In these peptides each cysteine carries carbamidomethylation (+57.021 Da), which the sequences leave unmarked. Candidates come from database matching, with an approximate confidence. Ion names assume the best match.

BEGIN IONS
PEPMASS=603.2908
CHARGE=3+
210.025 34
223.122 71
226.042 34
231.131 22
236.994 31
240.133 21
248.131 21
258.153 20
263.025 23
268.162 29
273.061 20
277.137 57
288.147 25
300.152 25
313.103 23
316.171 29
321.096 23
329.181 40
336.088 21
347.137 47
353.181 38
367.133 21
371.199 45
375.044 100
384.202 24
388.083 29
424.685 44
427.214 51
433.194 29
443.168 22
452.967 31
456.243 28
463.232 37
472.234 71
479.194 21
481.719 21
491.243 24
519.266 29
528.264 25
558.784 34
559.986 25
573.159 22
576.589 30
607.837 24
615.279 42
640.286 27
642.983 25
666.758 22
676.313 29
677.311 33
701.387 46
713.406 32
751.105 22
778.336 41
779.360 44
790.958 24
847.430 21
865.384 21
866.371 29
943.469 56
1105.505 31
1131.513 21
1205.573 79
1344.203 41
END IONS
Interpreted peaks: 676.313 = y5 | 943.469 = y8 | 472.234 = y8²⁺ | 258.153 = b2 | 615.279 = b5 | 778.336 = b6 | 865.384 = b7 | 433.194 = b7²⁺ | 481.719 = b8²⁺ | 463.232 = y8-H2O²⁺ | 424.685 = b7-NH3²⁺
Sequence: TRNNEYSPGINSNWR [90%]
Theoretical neutral mass: 1806.8398 Da
Error: +6.0 ppm
Cleavages seen: 6 of 14
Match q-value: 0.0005

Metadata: The sample is from Saccharomyces cerevisiae. Sample conditions: material: mitochondria. The protein sample was treated with trypsin for digestion. Measured on impact II. Charge deconvolution was applied to those fragments whose charge was readable.